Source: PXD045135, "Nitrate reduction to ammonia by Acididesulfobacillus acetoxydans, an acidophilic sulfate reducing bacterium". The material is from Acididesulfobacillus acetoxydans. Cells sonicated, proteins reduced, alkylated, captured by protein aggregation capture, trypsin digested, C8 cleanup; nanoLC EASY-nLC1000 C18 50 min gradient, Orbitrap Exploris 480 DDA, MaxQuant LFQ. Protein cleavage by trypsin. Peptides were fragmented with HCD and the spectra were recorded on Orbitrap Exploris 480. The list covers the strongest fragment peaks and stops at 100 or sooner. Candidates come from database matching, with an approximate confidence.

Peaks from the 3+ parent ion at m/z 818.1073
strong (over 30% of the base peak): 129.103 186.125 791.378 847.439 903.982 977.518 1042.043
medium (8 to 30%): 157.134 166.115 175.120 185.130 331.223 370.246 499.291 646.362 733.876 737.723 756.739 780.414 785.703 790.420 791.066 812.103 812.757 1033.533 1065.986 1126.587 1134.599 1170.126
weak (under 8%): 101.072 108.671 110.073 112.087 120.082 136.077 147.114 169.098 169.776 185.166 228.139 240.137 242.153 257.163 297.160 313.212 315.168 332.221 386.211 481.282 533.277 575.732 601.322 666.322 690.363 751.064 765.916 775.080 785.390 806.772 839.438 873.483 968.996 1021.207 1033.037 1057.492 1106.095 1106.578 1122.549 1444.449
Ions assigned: y1+ (175.12) | y2+ (331.22) | y2++ (166.12) | y12++ (690.36) | y13++ (733.88) | y14++ (790.42) | y15++ (847.44) | y16++ (903.98) | y17++ (977.52) | y18++ (1042.04) | y19++ (1106.10) | y19+++ (737.72) | y20++ (1134.60) | y20+++ (756.74) | y21++ (1170.13) | y21+++ (780.41) | b2+ (185.13) | b3+ (242.15) | b4+ (370.25) | b5+ (499.29) | b6+ (646.36) | b8+ (873.48) | y2-H2O+ (313.21) | y7-NH3++ (386.21) | y17-NH3++ (969.00) | y18-H2O++ (1033.04) | y18-NH3++ (1033.53) | b5-H2O+ (481.28) | b6-NH3++ (315.17) | a2+ (157.13) | prec-H2O+++ (812.10) | GK internal (186.13) | AGK internal (257.16) | imm(R-NH3) (112.09) | imm(F) (120.08) | imm(Y) (136.08)
Peptide call: IAGKEFINLSSNNYLGLATDRR [very strong, 99%]
PTMs: none
Elemental formula: C107H174N32O34
Precursor error: +5.3 ppm
Intensity explained: 66%
Bonds covered: 12 of 21
Residues whose order the peaks leave open: S11-D20